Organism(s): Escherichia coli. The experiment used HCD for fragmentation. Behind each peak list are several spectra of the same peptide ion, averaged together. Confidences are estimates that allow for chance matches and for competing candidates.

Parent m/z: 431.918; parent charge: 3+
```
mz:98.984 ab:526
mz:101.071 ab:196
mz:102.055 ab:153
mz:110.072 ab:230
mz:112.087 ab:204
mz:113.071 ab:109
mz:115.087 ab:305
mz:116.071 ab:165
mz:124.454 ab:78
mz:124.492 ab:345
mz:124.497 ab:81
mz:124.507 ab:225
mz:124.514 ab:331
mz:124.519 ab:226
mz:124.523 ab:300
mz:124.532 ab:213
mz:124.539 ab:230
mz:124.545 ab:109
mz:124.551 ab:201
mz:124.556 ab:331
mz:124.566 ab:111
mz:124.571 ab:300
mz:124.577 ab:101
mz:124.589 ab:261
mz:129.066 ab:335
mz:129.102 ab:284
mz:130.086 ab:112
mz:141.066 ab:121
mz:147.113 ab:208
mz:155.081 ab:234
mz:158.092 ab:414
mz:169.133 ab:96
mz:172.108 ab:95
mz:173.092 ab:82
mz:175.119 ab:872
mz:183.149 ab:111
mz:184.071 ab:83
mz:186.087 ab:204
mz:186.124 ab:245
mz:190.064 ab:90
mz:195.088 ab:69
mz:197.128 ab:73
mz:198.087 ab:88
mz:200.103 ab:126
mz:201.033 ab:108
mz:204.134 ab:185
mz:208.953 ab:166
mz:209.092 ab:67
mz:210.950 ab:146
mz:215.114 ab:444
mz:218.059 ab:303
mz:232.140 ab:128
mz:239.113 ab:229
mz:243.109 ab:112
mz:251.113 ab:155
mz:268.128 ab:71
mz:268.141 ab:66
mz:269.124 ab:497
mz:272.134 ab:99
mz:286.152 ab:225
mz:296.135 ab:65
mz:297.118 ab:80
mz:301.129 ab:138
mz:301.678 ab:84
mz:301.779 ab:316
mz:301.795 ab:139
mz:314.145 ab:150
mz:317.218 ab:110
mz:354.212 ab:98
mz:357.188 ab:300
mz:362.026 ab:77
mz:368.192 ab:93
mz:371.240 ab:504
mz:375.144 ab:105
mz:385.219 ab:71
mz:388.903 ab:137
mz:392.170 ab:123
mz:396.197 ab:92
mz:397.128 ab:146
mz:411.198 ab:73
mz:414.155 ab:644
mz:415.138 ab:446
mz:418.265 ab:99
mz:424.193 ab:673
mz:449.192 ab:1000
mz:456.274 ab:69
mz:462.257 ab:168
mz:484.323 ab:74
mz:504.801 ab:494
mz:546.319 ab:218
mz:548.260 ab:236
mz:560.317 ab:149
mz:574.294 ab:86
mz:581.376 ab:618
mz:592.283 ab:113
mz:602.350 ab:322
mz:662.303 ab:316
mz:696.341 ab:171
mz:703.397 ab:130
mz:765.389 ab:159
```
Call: ERPSSRPLPVR
Assignment confidence: 0.99
Modifications: none
Molecular formula: C55H96N20O16
Theoretical neutral mass: 1292.7313 Da
Cleavages seen: 7 of 10
Order not fixed by the main ion series: S4-R6, P9-V10
Peak annotations:
102.055: a1
112.087: imm. R-17
158.092: y1-17
175.119: y1
186.124: y3(2+)
268.141: b2-18
269.124: b2-17
286.152: b2
354.212: y3-17
357.188: b6(2+)
371.240: y3
388.903: y10(3+)
456.274: y8(2+)
462.257: b8(2+)
484.323: y4
504.801: y9(2+)
560.317: b10(2+)
581.376: y5
696.341: b6-17